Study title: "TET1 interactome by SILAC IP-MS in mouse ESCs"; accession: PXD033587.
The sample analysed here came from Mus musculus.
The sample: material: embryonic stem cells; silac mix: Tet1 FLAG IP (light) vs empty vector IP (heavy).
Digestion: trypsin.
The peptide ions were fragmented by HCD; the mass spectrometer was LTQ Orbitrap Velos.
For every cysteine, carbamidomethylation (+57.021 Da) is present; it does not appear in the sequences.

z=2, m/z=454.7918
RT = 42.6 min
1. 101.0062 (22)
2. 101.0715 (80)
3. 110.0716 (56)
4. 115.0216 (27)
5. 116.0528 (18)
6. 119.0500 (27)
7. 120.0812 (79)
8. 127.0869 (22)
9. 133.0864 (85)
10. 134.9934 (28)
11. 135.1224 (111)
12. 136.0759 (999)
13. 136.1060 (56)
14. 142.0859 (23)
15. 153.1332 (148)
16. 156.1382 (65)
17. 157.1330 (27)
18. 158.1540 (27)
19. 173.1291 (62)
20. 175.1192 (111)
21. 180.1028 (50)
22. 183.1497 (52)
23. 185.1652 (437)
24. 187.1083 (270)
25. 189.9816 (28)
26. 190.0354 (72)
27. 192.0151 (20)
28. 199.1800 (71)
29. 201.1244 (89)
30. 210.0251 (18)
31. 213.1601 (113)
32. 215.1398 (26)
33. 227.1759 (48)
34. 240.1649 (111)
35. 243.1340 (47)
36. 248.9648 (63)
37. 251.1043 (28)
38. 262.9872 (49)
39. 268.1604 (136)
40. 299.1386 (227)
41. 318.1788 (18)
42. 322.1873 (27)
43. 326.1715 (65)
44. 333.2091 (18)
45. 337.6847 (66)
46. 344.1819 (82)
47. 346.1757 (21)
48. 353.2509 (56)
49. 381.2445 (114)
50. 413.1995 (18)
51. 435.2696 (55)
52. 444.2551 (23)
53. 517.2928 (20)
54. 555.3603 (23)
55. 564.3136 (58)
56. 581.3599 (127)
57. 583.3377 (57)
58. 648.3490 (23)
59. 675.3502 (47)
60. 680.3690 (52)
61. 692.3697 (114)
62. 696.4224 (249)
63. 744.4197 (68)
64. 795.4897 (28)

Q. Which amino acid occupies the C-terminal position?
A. Lysine (K)

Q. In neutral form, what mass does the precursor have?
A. The value is 907.569 Da, the product of (m/z − 1.00728) and 2.

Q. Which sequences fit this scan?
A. LVLETLSK[Label:13C(6)] (prob. 99%)

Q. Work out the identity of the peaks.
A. y1-18 (135.1224) | y1-17 (136.1060) | y1 (153.1332) | a2 (185.1652) | b2 (213.1601) | y2 (240.1649) | internal LET-18 (326.1715) | internal LET (344.1819) | y3 (353.2509) | y5 (583.3377) | y6 (696.4224) | y7 (795.4897)

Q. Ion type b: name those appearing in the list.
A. b2.

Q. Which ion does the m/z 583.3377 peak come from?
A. Identity of m/z 583.3377: y5 - the last 5 residues (ETLSK), charge 1+.

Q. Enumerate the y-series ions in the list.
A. y1, y2, y3, y5, y6 and y7.

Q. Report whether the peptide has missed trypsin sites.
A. No missed cleavages.